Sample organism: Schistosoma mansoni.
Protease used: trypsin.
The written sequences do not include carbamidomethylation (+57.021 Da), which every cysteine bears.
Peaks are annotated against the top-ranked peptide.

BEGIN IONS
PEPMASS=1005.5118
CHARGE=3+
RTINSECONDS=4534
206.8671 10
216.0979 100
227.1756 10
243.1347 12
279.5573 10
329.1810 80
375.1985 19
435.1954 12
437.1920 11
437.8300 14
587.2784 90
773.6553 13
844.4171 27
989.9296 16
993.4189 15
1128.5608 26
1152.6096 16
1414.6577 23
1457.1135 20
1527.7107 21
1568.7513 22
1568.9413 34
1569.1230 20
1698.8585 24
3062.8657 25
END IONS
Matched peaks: 216.10 [b2], 227.18 [int(LL)], 243.13 [int(LE)], 329.18 [b3], 375.20 [y3], 587.28 [y5], 844.42 [y7], 1128.56 [y10], 1414.66 [y13]
Ranked matches:
1. SQLLEVLEQYNGLLNGDGNIKEPDEAR: very likely, 90%
PTMs: none
Calculated monoisotopic mass: 3013.4993 Da
Neutral mass: 3013.514 Da
Order not fixed by the main ion series: S1-Q2, L4-L14, N15-D17, G18-I20, K21-E22, P23-D24, E25-R27